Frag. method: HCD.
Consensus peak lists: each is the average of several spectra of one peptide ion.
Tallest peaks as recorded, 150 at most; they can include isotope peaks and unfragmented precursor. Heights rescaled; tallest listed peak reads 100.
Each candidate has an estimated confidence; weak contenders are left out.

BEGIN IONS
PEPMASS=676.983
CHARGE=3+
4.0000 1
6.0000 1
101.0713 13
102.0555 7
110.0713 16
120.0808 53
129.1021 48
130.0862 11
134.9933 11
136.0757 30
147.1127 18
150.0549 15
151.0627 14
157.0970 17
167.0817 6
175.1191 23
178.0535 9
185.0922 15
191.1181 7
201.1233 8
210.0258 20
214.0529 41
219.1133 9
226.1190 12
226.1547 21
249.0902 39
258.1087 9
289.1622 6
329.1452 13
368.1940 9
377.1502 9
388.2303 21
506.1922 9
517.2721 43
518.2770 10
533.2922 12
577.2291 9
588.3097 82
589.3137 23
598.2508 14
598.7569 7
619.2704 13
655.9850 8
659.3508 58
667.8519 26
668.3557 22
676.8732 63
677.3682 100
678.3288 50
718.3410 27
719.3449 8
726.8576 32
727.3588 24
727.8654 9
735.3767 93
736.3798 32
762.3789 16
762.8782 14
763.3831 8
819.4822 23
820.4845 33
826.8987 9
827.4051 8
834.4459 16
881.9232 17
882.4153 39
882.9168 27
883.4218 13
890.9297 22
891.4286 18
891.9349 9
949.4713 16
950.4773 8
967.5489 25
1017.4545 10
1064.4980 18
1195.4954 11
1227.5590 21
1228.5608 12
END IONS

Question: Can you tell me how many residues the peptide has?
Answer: The peptide has 17 residues.

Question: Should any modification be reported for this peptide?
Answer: Yes, it bears oxidation on M2.

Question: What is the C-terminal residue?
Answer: R, that is, arginine.

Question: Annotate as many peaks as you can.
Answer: 101.0713 immonium Q; 102.0555 immonium E; 120.0808 immonium F; 136.0757 immonium Y; 175.1191 y1; 185.0922 b2-CH4SO; 191.1181 internal-FA-CO; 219.1133 internal-FA; 226.1547 internal-PK; 249.0902 b2; 258.1087 internal-QE; 289.1622 y2; 329.1452 internal-QEA; 368.1940 y6(2+); 377.1502 b3; 388.2303 y3; 506.1922 b4; 517.2721 y4; 518.2770 y4 iso1; 577.2291 b5; 588.3097 y5; 589.3137 y5 iso1; 598.2508 b10(2+); 598.7569 b10(2+) iso1; 619.2704 internal-PKYDD; 718.3410 internal-PKYDDV; 719.3449 internal-PKYDDV iso1; 726.8576 y12(2+); 727.3588 y12(2+) iso1; 727.8654 y12(2+) iso2; 735.3767 y6; 736.3798 y6 iso1; 762.3789 y13(2+); 762.8782 y13(2+) iso1; 763.3831 y13(2+) iso2; 826.8987 y14(2+); 827.4051 y14(2+) iso1; 834.4459 y7; 881.9232 y15-H2O(2+); 882.4153 y15-NH3(2+); 882.9168 y15-NH3(2+) iso1; 883.4218 y15-NH3(2+) iso2; 890.9297 y15(2+); 891.4286 y15(2+) iso1; 891.9349 y15(2+) iso2; 949.4713 y8; 950.4773 y8 iso1; 1064.4980 y9; 1195.4954 b10; 1227.5590 y10; 1228.5608 y10 iso1

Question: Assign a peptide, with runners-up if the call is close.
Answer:
- TM[+15.9949]QEAPKYDDVFAEVNR - 99%

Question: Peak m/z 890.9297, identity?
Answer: Peak at m/z 890.9297, assigned y15(2+): the last 15 residues (QEAPKYDDVFAEVNR), charge 2+.

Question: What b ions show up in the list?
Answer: b2, b3, b4, b5 and b10.